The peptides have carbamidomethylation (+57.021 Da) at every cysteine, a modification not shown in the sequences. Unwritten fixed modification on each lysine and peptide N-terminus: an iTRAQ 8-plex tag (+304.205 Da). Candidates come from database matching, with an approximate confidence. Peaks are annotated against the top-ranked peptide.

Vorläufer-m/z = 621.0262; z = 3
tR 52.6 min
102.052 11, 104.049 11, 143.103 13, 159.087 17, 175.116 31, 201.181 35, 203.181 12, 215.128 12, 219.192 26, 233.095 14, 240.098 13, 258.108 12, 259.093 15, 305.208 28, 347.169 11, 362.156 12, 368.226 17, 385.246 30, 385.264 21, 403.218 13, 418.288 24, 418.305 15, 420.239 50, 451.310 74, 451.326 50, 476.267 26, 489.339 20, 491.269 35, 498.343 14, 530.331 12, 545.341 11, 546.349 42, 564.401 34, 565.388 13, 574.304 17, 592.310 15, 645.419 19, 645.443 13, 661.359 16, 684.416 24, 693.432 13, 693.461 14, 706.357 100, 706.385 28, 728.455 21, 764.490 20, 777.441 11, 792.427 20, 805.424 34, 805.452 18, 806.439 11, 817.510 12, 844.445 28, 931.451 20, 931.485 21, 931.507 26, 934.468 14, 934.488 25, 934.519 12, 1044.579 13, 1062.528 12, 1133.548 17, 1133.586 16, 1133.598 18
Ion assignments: y1+ +R (175.12), y4+ +LPL (498.34), y5+ +W (684.42), y6+ +C (844.45), y7+ +S (931.49), y8+ +L (1044.58), b1+ +L (418.31), b2+ +A (489.34), b3+ +G (546.35), b4+ +V (645.42), b6+ +TA (817.51), y3-NH3+ (368.23), b5-H2O+ (728.46)
Candidates:
1) LAGVTALSCWLPLR: very high
Modifications: only the fixed ones
Molecular formula: C78[13C]7H141N22[15N]O21S
Mass error: -1.6 ppm
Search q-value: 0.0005
Taxon: Felis catus

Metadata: In terms of species, the sample is from Felis catus. Experimental condition: time: 7 days post-infection. The proteins had been digested by trypsin. These spectra were measured on TripleTOF 5600.